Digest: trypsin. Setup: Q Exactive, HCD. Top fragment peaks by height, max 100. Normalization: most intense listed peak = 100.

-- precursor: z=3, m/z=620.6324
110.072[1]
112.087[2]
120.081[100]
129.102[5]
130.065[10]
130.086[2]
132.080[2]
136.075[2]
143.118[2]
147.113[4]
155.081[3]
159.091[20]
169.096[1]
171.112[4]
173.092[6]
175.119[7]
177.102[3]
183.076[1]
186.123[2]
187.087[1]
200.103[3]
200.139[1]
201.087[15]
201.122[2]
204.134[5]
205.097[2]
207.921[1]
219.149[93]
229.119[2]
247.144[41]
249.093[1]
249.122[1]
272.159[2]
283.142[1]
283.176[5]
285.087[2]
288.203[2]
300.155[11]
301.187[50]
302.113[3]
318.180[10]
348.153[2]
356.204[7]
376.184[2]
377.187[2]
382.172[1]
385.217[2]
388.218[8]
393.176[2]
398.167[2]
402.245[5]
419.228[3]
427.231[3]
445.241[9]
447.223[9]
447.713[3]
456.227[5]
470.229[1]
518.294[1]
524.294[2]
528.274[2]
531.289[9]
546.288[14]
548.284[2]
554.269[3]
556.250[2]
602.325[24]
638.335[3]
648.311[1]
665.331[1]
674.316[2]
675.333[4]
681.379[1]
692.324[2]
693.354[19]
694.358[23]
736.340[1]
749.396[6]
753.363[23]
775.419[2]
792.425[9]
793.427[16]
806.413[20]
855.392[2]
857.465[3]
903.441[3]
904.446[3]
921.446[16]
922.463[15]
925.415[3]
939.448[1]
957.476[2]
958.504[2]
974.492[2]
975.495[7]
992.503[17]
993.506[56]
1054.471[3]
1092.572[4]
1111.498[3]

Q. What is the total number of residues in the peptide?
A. Peptide length = 16 residues.

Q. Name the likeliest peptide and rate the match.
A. AQRPANDWDGFAENLR
Reliability: 0.99

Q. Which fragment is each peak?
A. y1 175.119, y2 288.203, y3 402.245, y4 531.289, y5 602.325, y6 749.396, y7 806.413, y8 921.446, y9²⁺ 554.269, b2 200.103, b3 356.204, b5 524.294, b6 638.335, b7 753.363, b7²⁺ 377.187, b8 939.448, b8²⁺ 470.229, b9 1054.471, b10 1111.498, b10²⁺ 556.250, y3-NH3 385.217, y8-H2O 903.441, b2-NH3 183.076, b7-NH3 736.340, internal PAN 283.142, internal FAE 348.153, internal PAND 398.167, imm(R-NH3) 112.087, imm(F) 120.081, imm(W) 159.091